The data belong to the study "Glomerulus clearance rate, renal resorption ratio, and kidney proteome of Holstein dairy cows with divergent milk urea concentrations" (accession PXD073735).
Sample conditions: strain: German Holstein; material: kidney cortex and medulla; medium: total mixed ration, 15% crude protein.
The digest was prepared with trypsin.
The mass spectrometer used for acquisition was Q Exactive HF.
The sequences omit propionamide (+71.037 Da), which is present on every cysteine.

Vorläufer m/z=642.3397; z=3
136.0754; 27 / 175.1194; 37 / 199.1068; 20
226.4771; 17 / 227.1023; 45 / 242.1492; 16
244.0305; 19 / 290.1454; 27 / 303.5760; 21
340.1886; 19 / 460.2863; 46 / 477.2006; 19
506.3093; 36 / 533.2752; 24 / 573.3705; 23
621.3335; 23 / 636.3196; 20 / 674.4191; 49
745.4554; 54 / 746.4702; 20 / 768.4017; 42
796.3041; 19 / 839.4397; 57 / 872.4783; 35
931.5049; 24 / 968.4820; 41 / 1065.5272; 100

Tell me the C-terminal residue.
That is arginine (R).

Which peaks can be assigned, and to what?
y1 +R (175.1194), y4 +FIA (506.3093), y5 +D (621.3335), y6 +F (768.4017), y7 +A (839.4397), y8 +E (968.4820), y9 +P (1065.5272), y9^2 (533.2752), b3 +LGA (242.1492), int(PE-28) (199.1068), int(PE) (227.1023), int(LPE) (340.1886)

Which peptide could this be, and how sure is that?
LGACLAFLPEAFDFIAR [99%]

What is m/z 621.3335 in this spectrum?
m/z 621.3335 is labelled y5, which refers to the last 5 residues (DFIAR), charge 1+.

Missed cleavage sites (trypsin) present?
It has none.

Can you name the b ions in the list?
b3.

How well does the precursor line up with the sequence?
Referenced to the computed m/z of 642.3378, the error is +2.9 ppm.